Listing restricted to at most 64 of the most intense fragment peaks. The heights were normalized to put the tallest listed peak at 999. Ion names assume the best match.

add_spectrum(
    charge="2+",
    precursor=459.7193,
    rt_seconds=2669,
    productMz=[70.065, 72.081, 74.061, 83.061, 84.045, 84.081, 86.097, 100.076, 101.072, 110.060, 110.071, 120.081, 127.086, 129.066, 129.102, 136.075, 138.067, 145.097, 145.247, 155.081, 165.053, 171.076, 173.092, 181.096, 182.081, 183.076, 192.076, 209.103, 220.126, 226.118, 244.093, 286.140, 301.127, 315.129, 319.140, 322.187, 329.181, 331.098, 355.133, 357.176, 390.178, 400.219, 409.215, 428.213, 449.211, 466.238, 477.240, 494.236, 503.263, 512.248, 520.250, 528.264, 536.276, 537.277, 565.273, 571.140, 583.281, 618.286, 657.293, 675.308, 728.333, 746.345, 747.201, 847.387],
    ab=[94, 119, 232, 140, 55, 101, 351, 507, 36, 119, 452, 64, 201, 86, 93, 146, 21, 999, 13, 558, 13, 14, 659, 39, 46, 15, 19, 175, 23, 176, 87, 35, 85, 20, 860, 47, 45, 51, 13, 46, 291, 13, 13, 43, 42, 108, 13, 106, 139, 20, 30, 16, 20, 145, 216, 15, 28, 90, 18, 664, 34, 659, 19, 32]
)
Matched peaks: y1 182.081, y2 319.140, y3 390.178, y4 503.263, y5 618.286, y6 675.308, y7 746.345, y8 847.387, b2 173.092, y2-H2O 301.127, y6-H2O 657.293, y7-H2O 728.333, b2-H2O 155.081, b3-H2O 226.118, a2 145.097, int(AG-CO) 101.072, int(AG) 129.066, int(AH) 209.103, int(AGD) 244.093, int(GDI) 286.140, int(IAH) 322.187, int(AGDI) 357.176, imm. T 74.061, imm. L/I 86.097, imm. H 110.071, imm. Y 136.075
Proposed sequence: ATAGDIAHY (confidence 99%)
Chemical formula: C40H59N11O14; Calculated monoisotopic mass: 917.4243 Da; Precursor error: -0.3 ppm; Matched intensity: 73%; Protein: Oxidative stress-induced growth inhibitor 1 (OSGIN1, Q9UJX0); Protein's organism: Homo sapiens; Precursor neutral mass: 917.424 Da; Stretches of unproven order: none

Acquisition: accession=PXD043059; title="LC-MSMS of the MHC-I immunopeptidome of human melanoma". In terms of species, the sample is from Homo sapiens. Conditions of this sample: extract: MHC class I immunoprecipitated peptides. Take into account that no protease digestion was applied to these peptides. The experiment used orbitrap as its mass spectrometer.